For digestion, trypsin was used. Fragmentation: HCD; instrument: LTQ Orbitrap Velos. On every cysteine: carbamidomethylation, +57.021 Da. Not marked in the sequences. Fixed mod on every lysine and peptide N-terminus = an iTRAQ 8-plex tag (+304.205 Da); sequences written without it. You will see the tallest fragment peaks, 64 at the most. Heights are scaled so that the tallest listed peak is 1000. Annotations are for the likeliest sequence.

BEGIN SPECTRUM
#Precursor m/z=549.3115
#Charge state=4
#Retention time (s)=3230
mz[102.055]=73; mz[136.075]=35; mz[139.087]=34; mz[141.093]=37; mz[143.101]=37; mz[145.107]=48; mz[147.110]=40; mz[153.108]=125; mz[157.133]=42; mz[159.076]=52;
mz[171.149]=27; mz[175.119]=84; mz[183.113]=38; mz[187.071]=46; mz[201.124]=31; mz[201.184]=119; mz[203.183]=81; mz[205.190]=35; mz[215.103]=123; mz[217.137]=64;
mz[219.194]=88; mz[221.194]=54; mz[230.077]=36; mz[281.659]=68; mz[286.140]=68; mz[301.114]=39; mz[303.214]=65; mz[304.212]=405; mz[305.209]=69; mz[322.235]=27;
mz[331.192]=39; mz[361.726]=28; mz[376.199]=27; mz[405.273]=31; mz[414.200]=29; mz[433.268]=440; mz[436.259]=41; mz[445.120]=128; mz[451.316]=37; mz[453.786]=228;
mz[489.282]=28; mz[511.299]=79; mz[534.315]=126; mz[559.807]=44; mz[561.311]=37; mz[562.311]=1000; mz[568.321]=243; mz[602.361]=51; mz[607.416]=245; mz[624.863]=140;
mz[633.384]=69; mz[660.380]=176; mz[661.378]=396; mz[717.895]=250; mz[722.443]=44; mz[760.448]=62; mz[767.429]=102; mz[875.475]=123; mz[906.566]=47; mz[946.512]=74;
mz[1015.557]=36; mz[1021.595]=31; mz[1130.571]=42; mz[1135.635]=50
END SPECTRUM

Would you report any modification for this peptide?
No, there is none to report.

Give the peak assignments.
imm E 102.055
DA-CO internal 159.076
y1 175.119
DA internal 187.071
VD internal 215.103
ND internal 230.077
VDA internal 286.140
NDA internal 301.114
y2 2+ 304.212
intact tag 305.209
y3 2+ 361.726
a1 405.273
DALN internal 414.200
b1 433.268
y5 2+ 453.786
y6 2+ 511.299
a2 534.315
y7-NH3 2+ 559.807
b2 562.311
y7 2+ 568.321
y2 607.416
y8 2+ 624.863
a3 633.384
y9 2+ 660.380
b3 661.378
y10 2+ 717.895
y3 722.443
b4 760.448
y11 2+ 767.429
b5 875.475
y5 906.566
b6 946.512
y6 1021.595
y7 1135.635

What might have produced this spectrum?
QEVVDALNDAIDKR
Assignment confidence: 0.99